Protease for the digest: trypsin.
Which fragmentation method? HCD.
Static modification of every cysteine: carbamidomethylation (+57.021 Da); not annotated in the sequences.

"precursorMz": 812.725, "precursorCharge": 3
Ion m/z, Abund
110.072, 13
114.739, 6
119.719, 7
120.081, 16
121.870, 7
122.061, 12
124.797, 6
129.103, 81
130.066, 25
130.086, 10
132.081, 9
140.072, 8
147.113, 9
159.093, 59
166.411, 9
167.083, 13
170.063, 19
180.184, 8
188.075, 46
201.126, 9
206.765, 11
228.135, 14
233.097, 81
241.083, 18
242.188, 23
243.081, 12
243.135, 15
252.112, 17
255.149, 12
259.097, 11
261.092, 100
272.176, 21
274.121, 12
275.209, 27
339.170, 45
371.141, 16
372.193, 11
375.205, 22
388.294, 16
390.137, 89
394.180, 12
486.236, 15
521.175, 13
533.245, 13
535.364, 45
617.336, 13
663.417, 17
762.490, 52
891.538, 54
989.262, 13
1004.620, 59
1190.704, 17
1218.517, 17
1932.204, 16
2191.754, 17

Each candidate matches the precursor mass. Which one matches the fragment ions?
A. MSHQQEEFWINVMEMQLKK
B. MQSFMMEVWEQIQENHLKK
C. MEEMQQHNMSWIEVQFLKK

Answer C: MEEMQQHNMSWIEVQFLKK. Count the b and y ions that match: 4 for A, 3 for B and 12 for C.

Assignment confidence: confident
What each peak is: 147.113 is y1+ | 275.209 is y2+ | 388.294 is y3+ | 535.364 is y4+ | 663.417 is y5+ | 762.490 is y6+ | 891.538 is y7+ | 1004.620 is y8+ | 1190.704 is y9+ | 261.092 is b2+ | 390.137 is b3+ | 521.175 is b4+ | 129.103 is y1-H2O+ | 130.086 is y1-NH3+ | 243.081 is b2-H2O+ | 233.097 is a2+ | 228.135 is internal VQ | 242.188 is internal LK | 243.135 is internal IE | 252.112 is internal HN | 274.121 is internal SW | 375.205 is internal VQF | 110.072 is immonium H | 120.081 is immonium F | 159.093 is immonium W